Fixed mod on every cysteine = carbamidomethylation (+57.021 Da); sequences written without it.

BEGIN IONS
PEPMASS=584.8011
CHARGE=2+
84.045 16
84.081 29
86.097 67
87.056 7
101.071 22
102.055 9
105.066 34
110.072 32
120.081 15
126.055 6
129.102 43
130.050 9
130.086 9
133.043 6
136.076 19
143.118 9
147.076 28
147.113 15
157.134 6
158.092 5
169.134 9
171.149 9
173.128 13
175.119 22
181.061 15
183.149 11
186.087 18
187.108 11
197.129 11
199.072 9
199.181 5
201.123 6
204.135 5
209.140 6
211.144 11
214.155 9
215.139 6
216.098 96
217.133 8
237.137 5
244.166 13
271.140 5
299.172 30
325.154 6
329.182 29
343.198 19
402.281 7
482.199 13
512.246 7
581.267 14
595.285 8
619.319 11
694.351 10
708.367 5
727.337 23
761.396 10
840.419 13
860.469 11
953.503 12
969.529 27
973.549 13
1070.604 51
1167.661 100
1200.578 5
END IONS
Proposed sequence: SQLLGSAHEVQ
Match confidence: very strong
Other candidates: nothing close
Theoretical neutral mass: 1167.5884 Da | Mass error: -0.6 ppm | Intensity explained: 33% | Bonds covered: 5 of 10 | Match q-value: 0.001 | From protein: Spectrin alpha chain, non-erythrocytic 1 (Sptan1, P16546) | Precursor neutral mass: 1167.588 Da
Peaks accounted for:
y1	147.076
y4	512.246
y7	727.337
y8	840.419
y9	953.503
b2	216.098
b3	329.182
y1-NH3	130.050
b2-NH3	199.072
E-H2O immonium	84.045
L/I immonium	86.097
Q immonium	101.071
E immonium	102.055
H immonium	110.072

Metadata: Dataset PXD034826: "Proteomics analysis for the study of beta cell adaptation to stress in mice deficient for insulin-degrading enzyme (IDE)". The specimen is from Mus musculus. The sample: strain: NOD; material: pancreatic islets. Peptides were generated by digestion with trypsin. Instrument = timsTOF. Charge deconvolution was applied to those fragments whose charge was readable.